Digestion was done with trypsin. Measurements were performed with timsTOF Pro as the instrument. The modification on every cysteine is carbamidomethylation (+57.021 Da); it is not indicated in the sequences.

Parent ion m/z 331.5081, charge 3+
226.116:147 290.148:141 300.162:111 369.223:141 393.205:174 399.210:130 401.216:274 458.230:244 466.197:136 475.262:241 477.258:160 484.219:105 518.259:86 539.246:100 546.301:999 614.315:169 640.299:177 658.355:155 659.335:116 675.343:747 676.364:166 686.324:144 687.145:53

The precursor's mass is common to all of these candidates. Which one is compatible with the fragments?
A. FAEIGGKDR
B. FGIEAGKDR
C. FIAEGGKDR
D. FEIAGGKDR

FGIEAGKDR, option B.

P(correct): 90%
Peaks accounted for:
y2 290.15
y3-NH3 401.22
y4 475.26
b5 518.26
y5 546.30
y6 675.34